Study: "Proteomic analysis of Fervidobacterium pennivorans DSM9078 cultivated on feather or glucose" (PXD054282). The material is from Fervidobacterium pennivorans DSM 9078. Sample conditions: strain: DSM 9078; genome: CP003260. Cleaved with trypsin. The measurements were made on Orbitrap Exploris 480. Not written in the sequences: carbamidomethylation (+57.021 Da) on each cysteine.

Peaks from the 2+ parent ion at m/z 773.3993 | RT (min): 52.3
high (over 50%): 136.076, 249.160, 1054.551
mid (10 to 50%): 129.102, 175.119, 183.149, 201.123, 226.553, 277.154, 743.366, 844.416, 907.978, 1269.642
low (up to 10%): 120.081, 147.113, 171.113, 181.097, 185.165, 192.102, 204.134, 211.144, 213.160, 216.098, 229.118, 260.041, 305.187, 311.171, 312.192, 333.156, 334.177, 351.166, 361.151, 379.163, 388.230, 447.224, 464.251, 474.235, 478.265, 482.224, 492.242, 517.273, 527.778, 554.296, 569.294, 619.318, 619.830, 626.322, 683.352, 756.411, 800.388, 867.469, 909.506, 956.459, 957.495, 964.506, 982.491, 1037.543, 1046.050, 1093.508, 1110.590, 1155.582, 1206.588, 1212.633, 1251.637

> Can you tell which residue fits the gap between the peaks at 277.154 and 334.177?
Subtraction gives 57.023, which matches the residue mass of glycine (G) (57.021).

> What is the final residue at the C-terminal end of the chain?
Arginine [R].

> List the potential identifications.
YIGGTPITPEEVNR
Confidence in the match: 99%
Other possibilities: none

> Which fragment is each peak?
m/z 136.076: imm Y
m/z 171.113: int. IG
m/z 175.119: y1
m/z 183.149: int. PI-CO
m/z 201.123: int. EV-CO
m/z 211.144: int. PI
m/z 216.098: int. GGT
m/z 229.118: int. EV
m/z 249.160: a2
m/z 277.154: b2
m/z 312.192: int. TPI
m/z 334.177: b3
m/z 388.230: y3
m/z 464.251: a5
m/z 474.235: b5-H2O
m/z 492.242: b5
m/z 517.273: y4
m/z 527.778: y9^2
m/z 569.294: y10-H2O^2
m/z 626.322: y12-H2O^2
m/z 683.352: y13-NH3^2
m/z 743.366: y6
m/z 844.416: y7
m/z 957.495: y8
m/z 1054.551: y9
m/z 1212.633: y11
m/z 1251.637: y12-H2O
m/z 1269.642: y12

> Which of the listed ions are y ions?
y1, y3, y4, y6, y7, y8, y9, y11 and y12.

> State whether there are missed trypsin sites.
Zero.

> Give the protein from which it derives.
Fe-S oxidoreductase (Ferpe_0955, H9UC22), residues 75 to 88.